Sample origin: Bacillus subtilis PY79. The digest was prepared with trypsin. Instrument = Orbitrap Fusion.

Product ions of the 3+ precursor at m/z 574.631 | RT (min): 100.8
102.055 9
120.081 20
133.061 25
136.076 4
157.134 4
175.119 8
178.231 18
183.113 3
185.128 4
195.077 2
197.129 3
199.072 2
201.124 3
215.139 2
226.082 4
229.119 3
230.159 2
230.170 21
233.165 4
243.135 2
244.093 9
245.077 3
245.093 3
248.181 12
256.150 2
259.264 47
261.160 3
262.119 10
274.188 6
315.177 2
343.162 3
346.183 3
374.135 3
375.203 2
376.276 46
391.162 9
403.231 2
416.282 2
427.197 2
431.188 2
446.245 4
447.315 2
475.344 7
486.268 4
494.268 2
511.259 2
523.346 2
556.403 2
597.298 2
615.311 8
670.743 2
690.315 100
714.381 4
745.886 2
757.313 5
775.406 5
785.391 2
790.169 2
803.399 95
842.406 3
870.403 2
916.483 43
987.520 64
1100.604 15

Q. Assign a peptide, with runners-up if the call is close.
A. (+229.16)-SEEDLIAIFNEVN
Confidence: 0.99

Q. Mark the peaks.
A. [(133.061, "y1"), (446.245, "b2"), (690.315, "b4"), (803.399, "b5"), (916.483, "b6"), (987.520, "b7"), (1100.604, "b8"), (343.162, "y3-H2O"), (785.391, "b5-H2O"), (775.406, "a5"), (157.134, "internal-IA-CO"), (185.128, "internal-IA"), (201.124, "internal-DL-CO"), (226.082, "internal-NE-H2O"), (229.119, "internal-DL"), (233.165, "internal-IF-CO"), (244.093, "internal-NE"), (245.077, "internal-ED"), (261.160, "internal-IF"), (262.119, "internal-FN"), (375.203, "internal-IFN"), (391.162, "internal-FNE"), (102.055, "immonium E"), (120.081, "immonium F"), (230.170, "intact tag")]

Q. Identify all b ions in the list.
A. b2, b4, b5, b6, b7 and b8.